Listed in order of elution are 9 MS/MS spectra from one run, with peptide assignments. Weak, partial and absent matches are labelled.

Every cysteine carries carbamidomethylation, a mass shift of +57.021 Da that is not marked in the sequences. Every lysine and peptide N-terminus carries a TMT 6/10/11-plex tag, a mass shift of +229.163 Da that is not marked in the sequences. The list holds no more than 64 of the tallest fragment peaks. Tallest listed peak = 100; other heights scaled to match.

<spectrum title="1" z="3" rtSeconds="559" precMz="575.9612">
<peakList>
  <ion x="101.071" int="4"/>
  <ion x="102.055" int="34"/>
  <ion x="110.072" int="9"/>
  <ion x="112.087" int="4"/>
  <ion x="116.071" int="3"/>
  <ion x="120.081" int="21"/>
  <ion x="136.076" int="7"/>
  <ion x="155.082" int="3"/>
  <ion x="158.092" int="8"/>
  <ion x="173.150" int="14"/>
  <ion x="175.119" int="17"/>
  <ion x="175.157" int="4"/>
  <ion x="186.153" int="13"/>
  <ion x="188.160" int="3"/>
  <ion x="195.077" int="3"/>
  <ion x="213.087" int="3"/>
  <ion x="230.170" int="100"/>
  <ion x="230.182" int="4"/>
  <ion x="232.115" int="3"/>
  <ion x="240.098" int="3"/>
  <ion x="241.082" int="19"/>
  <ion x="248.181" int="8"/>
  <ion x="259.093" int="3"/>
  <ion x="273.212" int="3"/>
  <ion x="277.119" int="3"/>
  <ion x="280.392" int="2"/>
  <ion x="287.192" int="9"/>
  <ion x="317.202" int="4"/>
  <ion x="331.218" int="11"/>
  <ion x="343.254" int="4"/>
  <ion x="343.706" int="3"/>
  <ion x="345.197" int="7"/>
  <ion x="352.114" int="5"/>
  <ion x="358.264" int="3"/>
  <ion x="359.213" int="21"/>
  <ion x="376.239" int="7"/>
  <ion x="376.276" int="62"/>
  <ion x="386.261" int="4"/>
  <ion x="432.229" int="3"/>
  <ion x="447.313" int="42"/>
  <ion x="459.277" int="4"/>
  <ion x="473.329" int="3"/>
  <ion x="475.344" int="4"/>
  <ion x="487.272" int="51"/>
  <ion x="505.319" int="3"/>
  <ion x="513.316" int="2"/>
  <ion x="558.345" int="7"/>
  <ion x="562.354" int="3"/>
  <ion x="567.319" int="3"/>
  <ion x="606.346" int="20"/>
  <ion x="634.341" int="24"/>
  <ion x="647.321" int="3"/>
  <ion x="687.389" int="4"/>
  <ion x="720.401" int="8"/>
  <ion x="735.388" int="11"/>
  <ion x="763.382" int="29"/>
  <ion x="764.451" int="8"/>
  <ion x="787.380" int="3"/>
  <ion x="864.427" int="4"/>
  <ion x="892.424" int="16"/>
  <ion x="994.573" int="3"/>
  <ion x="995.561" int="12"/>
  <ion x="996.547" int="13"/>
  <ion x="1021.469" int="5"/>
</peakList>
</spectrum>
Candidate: EQFEEEQEAK as its M+1 isotope (prob. 99%)
Formula: C69[13C]8H119N15[15N]2O27
Order not fixed by the main ion series: Q7-E8
What each peak is:
- immonium Q, 101.071
- immonium E, 102.055
- immonium F, 120.081
- tag ion, 230.170
- int. EE-18, 241.082
- int. EE, 259.093
- int. FE, 277.119
- a1, 331.218
- y4-18^2, 343.706
- y1-18, 358.264
- b1, 359.213
- y1, 376.276
- y2, 447.313
- a2, 459.277
- b2, 487.272
- y3-18, 558.345
- a3, 606.346
- b3, 634.341
- y4-17, 687.389
- a4, 735.388
- b4, 763.382
- a5, 864.427
- b5, 892.424
- b6, 1021.469

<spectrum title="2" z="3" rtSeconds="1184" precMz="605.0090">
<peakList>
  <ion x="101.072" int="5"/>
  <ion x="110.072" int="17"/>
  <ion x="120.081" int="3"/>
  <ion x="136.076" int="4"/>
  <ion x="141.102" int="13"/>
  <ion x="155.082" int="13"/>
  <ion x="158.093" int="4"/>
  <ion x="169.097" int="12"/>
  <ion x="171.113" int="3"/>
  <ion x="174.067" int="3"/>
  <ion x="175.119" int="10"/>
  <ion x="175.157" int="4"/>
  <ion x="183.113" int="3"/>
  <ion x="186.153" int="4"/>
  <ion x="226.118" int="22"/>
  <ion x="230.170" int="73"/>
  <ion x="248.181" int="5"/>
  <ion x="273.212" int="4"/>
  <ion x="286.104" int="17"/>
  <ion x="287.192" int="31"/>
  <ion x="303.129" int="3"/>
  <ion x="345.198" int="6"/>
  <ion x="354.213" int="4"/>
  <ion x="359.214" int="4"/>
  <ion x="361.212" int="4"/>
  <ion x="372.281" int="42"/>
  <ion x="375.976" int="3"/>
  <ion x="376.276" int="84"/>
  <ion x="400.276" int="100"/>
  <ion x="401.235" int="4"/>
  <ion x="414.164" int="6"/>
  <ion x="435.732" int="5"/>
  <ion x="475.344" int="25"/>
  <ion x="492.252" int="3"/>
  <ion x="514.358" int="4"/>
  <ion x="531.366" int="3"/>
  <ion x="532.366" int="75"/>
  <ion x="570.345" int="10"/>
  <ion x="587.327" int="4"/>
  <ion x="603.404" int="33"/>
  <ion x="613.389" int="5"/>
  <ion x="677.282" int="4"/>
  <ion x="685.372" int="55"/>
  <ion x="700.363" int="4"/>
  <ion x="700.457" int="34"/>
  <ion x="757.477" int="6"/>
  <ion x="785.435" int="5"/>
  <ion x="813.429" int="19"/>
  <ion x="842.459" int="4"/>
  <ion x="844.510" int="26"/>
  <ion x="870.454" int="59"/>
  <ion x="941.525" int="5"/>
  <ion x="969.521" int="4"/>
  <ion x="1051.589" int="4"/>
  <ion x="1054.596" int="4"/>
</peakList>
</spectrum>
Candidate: GIP(ox)GDQGVSGPAGVK (prob. 75%)
What each peak is:
- immonium Q, 101.072
- int. PA-28, 141.102
- int. GP, 155.082
- int. PA, 169.097
- int. GPA, 226.118
- tag ion, 230.170
- int. P(ox)GD, 286.104
- b1, 287.192
- a2, 372.281
- y1, 376.276
- b2, 400.276
- int. P(ox)GDQ, 414.164
- y2, 475.344
- y3-18, 514.358
- y3, 532.366
- b4, 570.345
- y4, 603.404
- b5, 685.372
- y5, 700.457
- y6, 757.477
- a6, 785.435
- b6, 813.429
- a7, 842.459
- y7, 844.510
- b7, 870.454
- a8, 941.525
- b8, 969.521

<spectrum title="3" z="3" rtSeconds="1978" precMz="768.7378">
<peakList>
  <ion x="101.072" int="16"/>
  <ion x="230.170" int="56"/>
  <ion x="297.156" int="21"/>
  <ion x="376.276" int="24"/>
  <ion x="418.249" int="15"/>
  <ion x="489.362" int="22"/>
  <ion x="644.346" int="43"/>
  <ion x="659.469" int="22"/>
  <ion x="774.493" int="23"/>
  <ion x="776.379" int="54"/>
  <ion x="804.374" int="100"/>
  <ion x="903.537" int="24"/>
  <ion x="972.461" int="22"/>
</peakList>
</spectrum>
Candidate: TSPECPAQSTIEN(deam)GLLK (prob. 90%)
Formula: C93[13C]8H168N22[15N]2O34S
Order not fixed by the main ion series: T1-S2, P3-E4, P6-A7, Q8-I11, G14-L15
What each peak is:
- immonium Q, 101.072
- tag ion, 230.170
- int. PAQ, 297.156
- y1, 376.276
- b2, 418.249
- y2, 489.362
- b4, 644.346
- y4, 659.469
- y5, 774.493
- a5, 776.379
- b5, 804.374
- y6, 903.537
- b7, 972.461

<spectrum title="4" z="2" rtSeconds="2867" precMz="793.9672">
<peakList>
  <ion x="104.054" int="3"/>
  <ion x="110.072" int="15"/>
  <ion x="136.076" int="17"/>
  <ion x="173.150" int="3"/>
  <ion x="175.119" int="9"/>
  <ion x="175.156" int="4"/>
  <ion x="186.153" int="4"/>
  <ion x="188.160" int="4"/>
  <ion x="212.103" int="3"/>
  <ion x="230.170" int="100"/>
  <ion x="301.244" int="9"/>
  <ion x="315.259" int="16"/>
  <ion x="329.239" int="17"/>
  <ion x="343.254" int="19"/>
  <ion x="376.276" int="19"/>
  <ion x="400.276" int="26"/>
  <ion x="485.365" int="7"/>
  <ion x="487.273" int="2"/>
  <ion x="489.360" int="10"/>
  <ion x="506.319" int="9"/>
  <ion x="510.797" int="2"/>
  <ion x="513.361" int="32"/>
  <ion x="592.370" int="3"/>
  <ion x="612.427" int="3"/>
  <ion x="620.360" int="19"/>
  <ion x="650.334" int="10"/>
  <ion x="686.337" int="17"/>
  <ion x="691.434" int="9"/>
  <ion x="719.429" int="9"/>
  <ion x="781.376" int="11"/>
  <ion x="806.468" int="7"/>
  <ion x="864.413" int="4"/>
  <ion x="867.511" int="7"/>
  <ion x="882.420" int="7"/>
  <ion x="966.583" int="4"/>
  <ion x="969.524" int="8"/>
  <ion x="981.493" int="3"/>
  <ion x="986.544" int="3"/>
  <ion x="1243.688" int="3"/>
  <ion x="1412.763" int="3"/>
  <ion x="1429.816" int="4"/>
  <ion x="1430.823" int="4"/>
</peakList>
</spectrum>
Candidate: LYNVSYQLK as its M+1 isotope (prob. 99%)
Formula: C69[13C]8H122N14[15N]2O19
Order not fixed by the main ion series: none
What each peak is:
- immonium Y, 136.076
- tag ion, 230.170
- a1, 315.259
- b1, 343.254
- y1, 376.276
- y2, 489.360
- b2, 506.319
- a3, 592.370
- b3, 620.360
- a4, 691.434
- b4, 719.429
- b5, 806.468
- y5, 867.511
- y6, 966.583
- b6, 969.524
- y8, 1243.688

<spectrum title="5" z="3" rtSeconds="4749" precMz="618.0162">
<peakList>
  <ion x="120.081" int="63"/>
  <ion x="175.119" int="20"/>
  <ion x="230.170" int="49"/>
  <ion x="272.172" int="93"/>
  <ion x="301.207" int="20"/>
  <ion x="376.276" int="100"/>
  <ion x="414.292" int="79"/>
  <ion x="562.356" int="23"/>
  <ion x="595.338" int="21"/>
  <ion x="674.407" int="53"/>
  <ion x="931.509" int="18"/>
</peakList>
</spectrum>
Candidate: ALPYAADLTGSWK as its M+1 isotope (prob. 99%)
Formula: C81[13C]8H137N17[15N]2O23
Order not fixed by the main ion series: P3-Y4, A5-D7, L8-S11
What each peak is:
- tag ion, 230.170
- b1, 301.207
- y1, 376.276
- b2, 414.292
- y2, 562.356
- b4, 674.407
- b7, 931.509

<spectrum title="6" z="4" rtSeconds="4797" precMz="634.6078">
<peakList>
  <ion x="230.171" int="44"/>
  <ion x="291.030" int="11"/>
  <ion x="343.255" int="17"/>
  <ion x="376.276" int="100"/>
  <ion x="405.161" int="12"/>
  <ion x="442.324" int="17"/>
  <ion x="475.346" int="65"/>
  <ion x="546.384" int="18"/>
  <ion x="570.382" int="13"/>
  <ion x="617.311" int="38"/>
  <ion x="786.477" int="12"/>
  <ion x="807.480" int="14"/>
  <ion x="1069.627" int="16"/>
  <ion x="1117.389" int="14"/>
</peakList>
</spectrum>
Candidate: LVQSQLGNILSDTESSSAVK as its M+1 isotope (prob. 90%)
Formula: C103[13C]8H190N26[15N]2O38
Order not fixed by the main ion series: S4-N8, I9-E14
What each peak is:
- tag ion, 230.171
- b1, 343.255
- y1, 376.276
- int. TESS, 405.161
- b2, 442.324
- y2, 475.346
- y3, 546.384
- b3, 570.382
- y6, 807.480
- b8, 1069.627

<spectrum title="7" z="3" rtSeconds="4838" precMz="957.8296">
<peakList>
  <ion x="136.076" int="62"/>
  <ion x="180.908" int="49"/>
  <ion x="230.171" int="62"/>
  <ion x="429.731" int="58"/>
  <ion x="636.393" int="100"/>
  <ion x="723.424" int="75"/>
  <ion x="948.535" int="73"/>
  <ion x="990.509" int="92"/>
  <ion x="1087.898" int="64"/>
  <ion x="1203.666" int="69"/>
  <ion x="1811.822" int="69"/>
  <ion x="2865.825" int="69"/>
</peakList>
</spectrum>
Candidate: EGPYSINVLYADEEIPQSPYK as its M+1 isotope (prob. 60%)
What each peak is:
- immonium Y, 136.076
- tag ion, 230.171
- y3, 636.393
- y4, 723.424
- y6, 948.535
- b7, 990.509

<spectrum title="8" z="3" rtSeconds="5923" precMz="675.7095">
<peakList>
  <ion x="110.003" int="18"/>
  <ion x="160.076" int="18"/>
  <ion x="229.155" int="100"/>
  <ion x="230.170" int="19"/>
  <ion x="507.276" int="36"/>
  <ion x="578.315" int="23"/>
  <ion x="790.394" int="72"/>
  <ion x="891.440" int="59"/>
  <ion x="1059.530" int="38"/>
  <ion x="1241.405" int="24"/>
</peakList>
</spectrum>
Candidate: YNAPDTPALLQQAALPL (prob. 90%)
Formula: C90[13C]4H150N21[15N]O27
Cleavage: one end was not made by the enzyme
Order not fixed by the main ion series: Y1-N2, P4-D5, P7-A8, L9-L15, P16-L17
What each peak is:
- y2, 229.155
- tag ion, 230.170
- b2, 507.276
- b3, 578.315
- b5, 790.394
- b6, 891.440
- b8, 1059.530

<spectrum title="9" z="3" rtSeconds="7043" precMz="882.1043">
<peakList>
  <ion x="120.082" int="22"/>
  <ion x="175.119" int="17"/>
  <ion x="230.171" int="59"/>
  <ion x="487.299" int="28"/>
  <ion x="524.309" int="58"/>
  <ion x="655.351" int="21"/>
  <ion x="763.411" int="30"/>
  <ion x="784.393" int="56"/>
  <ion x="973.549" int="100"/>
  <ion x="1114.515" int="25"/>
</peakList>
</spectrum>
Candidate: FFMENTDADAGLEPLFEAQLR as its M+1 isotope (prob. 90%)
Formula: C116[13C]4H180N27[15N]O37S
Order not fixed by the main ion series: F1-F2, N5-D7, A8-E13, P14-L15, F16-E17, A18-L20
What each peak is:
- immonium F, 120.082
- y1, 175.119
- tag ion, 230.171
- y4, 487.299
- b2, 524.309
- b3, 655.351
- y6, 763.411
- b4, 784.393
- y8, 973.549
- b7, 1114.515

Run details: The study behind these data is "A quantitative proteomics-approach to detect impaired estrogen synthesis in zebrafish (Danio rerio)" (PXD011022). Sample source (organism): Danio rerio. Zebrafish were exposed for 21 days to the aromatase inhibitor fadrozole at 0, 0.1, 1 and 10 µg/L in a fish short-term reproduction assay to link aromatase inhibition with reproductive effects. Liver and gonad proteomes of each sex were quantified by TMT-6plex, with the dose groups and replicates pooled into one multiplexed run per tissue. Tissue homogenized in urea/thiourea/CHAPS/TEAB; TCEP reduction, iodoacetamide alkylation, overnight trypsin digestion; TMT-6plex labelling and pooling; nanoLC gradient 5–95% acetonitrile, data-dependent acquisition on Q Exactive. Recorded for this sample: material: testis; time: 21 days exposure. The proteins had been digested by trypsin. Spectra from Q Exactive.